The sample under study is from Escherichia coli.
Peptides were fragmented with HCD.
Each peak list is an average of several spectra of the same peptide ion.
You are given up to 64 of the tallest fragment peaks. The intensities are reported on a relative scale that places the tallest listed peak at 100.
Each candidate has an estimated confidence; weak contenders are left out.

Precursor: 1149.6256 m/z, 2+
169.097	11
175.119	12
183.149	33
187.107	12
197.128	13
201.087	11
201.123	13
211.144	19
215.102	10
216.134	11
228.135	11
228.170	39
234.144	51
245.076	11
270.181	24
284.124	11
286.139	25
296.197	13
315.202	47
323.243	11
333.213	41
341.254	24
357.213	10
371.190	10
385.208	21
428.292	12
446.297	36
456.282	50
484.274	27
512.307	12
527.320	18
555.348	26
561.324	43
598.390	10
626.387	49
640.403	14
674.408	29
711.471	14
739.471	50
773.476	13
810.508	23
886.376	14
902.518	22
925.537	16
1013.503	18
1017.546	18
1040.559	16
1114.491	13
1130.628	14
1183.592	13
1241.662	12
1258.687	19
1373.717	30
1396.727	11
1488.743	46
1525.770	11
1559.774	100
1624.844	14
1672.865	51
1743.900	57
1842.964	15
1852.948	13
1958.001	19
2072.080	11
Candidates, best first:
* VKIDVAIADDQLDEVIDIVSK | confident
Mods: none
Formula: C101H172N24O36
Matched intensity: 80%
Cleavages seen: 18 of 20
Protein: Nitrogen regulatory protein GlnK (glnK, P0AC55)
Position in protein: 59-79
Order not fixed by the main ion series: V1-K2, S20-K21
Fragment annotation: 1559.774 is y14; 1743.900 is y16; 1672.865 is y15; 234.144 is y2; 739.471 is b7; 456.282 is b4; 626.387 is b6; 315.202 is y3-H2O; 1488.743 is y13; 561.324 is y5; 333.213 is y3; 228.170 is b2; 446.297 is y4; 1373.717 is y12; 674.408 is y6; 555.348 is b5; 286.139 is int(DVA); 341.254 is b3; 810.508 is b8; 902.518 is y8; 1258.687 is y11; 1958.001 is y18; 211.144 is b2-NH3; 1017.546 is y9; 1040.559 is b10; 925.537 is b9; 1842.964 is y17; 1130.628 is y10; 711.471 is a7; 1624.844 is b15; 773.476 is y7; 1852.948 is b17; 1241.662 is y11-NH3; 428.292 is y4-H2O; 187.107 is int(VS); 216.134 is y2-H2O; 1396.727 is b13; 323.243 is b3-H2O; 169.097 is int(VS-H2O); 245.076 is int(DE); 1525.770 is b14; 371.190 is int(AIAD); 598.390 is a6; 215.102 is int(DV); 357.213 is int(KID)